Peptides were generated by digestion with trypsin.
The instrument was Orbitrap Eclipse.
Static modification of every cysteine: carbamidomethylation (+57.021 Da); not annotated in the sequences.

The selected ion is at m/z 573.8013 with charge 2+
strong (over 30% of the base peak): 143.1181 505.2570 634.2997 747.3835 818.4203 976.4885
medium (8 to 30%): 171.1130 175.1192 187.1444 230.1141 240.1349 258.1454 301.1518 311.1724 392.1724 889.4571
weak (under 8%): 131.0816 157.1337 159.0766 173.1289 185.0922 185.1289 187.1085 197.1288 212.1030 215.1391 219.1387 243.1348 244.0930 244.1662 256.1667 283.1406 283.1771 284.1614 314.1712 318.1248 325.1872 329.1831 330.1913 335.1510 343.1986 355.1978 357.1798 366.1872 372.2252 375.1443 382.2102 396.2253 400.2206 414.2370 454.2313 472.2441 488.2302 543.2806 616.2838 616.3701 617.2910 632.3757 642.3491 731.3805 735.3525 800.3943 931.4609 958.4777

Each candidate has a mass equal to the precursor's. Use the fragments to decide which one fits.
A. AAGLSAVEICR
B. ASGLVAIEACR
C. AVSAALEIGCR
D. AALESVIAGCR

The answer is C. In terms of matched b and y ions, the counts are 4 for A, 5 for B, 14 for C and 5 for D.

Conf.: very high, 99%
Matched peaks:
ion	m/z
internal SA-CO	131.0816
a(2)	143.1181
internal AL-CO	157.1337
internal SA	159.0766
b(2)	171.1130
y(1)	175.1192
internal AL	185.1289
internal VS	187.1085
internal SAA-H2O	212.1030
internal LE-CO	215.1391
internal SAA	230.1141
b(3)-H2O	240.1349
internal LE	243.1348
internal AAL	256.1667
b(3)	258.1454
b(4)-H2O	311.1724
internal ALE	314.1712
y(2)-NH3	318.1248
b(4)	329.1831
y(2)	335.1510
internal SAAL	343.1986
a(5)	372.2252
y(3)-NH3	375.1443
b(5)-H2O	382.2102
y(3)	392.1724
b(5)	400.2206
y(4)-NH3	488.2302
y(4)	505.2570
y(5)-H2O	616.2838
y(5)	634.2997
b(7)	642.3491
y(6)	747.3835
y(7)	818.4203
y(8)	889.4571
y(9)-H2O	958.4777
y(9)	976.4885